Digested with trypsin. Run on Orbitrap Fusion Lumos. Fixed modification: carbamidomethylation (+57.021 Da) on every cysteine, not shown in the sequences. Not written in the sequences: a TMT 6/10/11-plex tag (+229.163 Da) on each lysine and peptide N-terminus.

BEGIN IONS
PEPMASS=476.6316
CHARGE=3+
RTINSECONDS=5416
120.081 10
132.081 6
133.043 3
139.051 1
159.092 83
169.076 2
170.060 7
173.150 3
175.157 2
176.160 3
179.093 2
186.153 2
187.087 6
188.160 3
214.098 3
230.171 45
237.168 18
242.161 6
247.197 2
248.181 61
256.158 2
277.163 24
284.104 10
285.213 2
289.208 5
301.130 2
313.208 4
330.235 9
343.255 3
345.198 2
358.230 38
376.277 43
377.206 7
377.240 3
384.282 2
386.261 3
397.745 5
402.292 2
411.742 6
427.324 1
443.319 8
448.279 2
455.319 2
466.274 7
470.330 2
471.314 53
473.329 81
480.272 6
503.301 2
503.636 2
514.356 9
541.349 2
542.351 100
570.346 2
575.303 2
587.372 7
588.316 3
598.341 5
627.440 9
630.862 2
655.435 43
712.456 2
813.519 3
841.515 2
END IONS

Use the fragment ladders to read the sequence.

Given a precursor m/z of 476.6316 and a charge of 3+, the neutral mass equals 1426.873 Da.

y-ion ladder, read starting at the C-terminus, from H2O plus a proton (19.018):
y1 376.277: +357.259 = K(+229.16)
y2 473.329: +97.052 = P
y3 587.372: +114.043 = N
Last y ion to whole peptide (MH+): 840.51 = a gap that this step does not resolve

b fragments, read from the N-terminus, starting with one proton (1.007):
b1 358.230: +357.223 = Q with the terminal +229.16
b2 471.314: +113.084 = L/I
b3 542.351: +71.037 = A
b4 655.435: +113.084 = L/I
b5 841.515: +186.080 = W
Last b ion to MH+ minus water: 568.35 = a gap that this step does not resolve

The matching peptide is QLALWNPK; 1426.870 Da is its calculated mass. Caveat: nothing in these steps tells L from I.

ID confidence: very strong
Peak labels: 159.092 is immonium W; 230.171 is intact tag; 237.168 is y_2 2+; 301.130 is int. WN; 330.235 is a_1; 358.230 is b_1; 376.277 is y_1; 443.319 is a_2; 455.319 is y_2-H2O; 471.314 is b_2; 473.329 is y_2; 514.356 is a_3; 542.351 is b_3; 570.346 is y_3-NH3; 587.372 is y_3; 627.440 is a_4; 655.435 is b_4; 813.519 is a_5; 841.515 is b_5